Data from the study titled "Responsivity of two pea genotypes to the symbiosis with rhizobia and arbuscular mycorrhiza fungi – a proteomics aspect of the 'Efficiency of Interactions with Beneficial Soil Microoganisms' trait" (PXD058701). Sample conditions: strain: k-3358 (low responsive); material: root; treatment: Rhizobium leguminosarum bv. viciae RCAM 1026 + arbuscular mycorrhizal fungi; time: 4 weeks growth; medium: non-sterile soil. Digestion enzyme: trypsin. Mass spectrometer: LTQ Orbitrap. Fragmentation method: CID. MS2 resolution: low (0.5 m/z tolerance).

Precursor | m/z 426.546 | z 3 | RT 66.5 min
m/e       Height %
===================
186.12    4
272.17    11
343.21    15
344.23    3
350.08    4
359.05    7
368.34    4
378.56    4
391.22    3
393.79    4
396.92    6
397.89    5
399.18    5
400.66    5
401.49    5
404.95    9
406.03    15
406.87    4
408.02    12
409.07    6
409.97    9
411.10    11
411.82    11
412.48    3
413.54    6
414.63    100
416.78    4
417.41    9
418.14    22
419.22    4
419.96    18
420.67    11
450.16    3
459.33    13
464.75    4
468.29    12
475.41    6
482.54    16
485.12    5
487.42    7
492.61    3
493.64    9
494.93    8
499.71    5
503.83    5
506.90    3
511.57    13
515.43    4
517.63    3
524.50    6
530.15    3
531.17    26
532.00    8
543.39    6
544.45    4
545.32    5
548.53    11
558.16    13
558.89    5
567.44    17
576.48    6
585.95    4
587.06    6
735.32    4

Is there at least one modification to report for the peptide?
No, nothing to report.

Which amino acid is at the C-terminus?
Arginine, symbol R.

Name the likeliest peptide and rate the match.
SGFREGTEAAPR
Posterior probability: 99%

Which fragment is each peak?
272.17 y2, 343.21 y3, 414.63 y4, 420.67 prec-18(3+), 459.33 b9-18(2+), 468.29 b9(2+), 493.64 y9(2+), 494.93 b10-18(2+), 567.44 y10(2+), 735.32 b7

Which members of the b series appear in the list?
b7 and b9.

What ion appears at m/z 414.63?
It is y4 at m/z 414.63: the last 4 residues (AAPR), charge 1+.